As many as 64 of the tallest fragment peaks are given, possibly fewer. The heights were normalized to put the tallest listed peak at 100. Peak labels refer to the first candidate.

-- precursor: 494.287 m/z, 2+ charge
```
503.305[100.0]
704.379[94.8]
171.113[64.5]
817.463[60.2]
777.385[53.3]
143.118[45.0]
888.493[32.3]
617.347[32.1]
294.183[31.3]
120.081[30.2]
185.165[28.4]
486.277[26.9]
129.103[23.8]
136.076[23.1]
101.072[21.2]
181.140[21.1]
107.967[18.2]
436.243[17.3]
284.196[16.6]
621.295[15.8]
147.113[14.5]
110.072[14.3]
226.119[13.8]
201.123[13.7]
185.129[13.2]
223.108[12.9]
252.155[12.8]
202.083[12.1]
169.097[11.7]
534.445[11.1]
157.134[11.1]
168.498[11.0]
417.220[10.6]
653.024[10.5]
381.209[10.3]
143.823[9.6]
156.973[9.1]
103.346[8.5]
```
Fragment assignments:
* 181.14 = y1 +R[Label:13C(6)]
* 503.31 = y4 +PPQ
* 252.16 = y4++
* 617.35 = y5 +N
* 704.38 = y6 +S
* 817.46 = y7 +I
* 888.49 = y8 +A
* 171.11 = b2 +VA
* 284.20 = b3 +I
* 486.28 = y4-NH3
* 436.24 = y8-NH3++
* 143.12 = a2
* 157.13 = int(AI-CO)
* 185.13 = int(AI)
* 201.12 = int(IS)
* 202.08 = int(SN)
* 226.12 = int(PQ)
* 101.07 = Q immonium
Ranked matches:
1. VAISNPPQR[Label:13C(6)] (near certain, 99%)
Modified residues: a heavy SILAC label on R9 | Chemical formula: C36[13C]6H72N14O13 | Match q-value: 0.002 | From protein: Spliceosome associated factor 3, U4/U6 recycling protein (SART3, Q15020) | Location: 873-881 | Species: Homo sapiens | Precursor neutral mass: 986.559 Da

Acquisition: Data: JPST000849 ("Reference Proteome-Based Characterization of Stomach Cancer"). Organism: Homo sapiens. Conditions of this sample: strain: MKN-74; material: cells; health: stomach cancer; fraction: fraction 7. Proteins were cut into peptides with trypsin. Recorded with HCD fragmentation (instrument: Q Exactive).